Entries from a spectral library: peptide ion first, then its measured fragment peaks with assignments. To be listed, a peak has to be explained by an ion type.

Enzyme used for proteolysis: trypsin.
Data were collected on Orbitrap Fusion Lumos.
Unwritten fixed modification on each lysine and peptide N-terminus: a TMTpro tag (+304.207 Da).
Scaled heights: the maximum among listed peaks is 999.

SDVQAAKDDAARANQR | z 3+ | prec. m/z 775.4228
175.12	189	y1
303.18	70	y2
305.21	41	intact tag
392.25	53	b1
393.72	716	y7^2+
400.19	52	y3-NH3
417.22	42	y3
442.72	30	y8-NH3^2+
451.23	425	y8^2+
488.26	156	y4
507.27	381	b2
508.75	30	y9^2+
606.34	68	b3
606.67	59	y14^3+
607.00	89	y14^3+ 13C
654.89	32	b7^2+
698.37	51	y6-NH3
769.41	354	prec-H2O^3+
769.75	999	prec-NH3^3+
786.43	482	y7
805.44	102	b5
831.94	43	b11-H2O^2+
851.45	45	y13-NH3^2+
883.45	49	y8-H2O
884.43	168	y8-NH3
900.98	125	y14-NH3^2+
901.46	443	y8
909.50	377	y14^2+
910.00	613	b12-H2O^2+
1423.80	92	b8
1538.82	108	b9
Confidence: confident, 99%

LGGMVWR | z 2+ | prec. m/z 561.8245
175.12	575	y1
246.09	45	internal GGM
305.21	103	intact tag
344.17	547	y2-NH3
345.16	117	internal GGMV
361.20	216	y2
390.30	125	a1
418.30	210	b1
443.24	65	y3-NH3
460.27	88	y3
475.32	55	b2
532.34	382	b3
552.82	40	prec-H2O^2+
591.31	42	y4
635.39	245	a4
648.33	84	y5
663.38	999	b4
688.32	67	y6-NH3
705.35	427	y6
734.45	170	a5
762.45	703	b5
Confidence: confident, 99%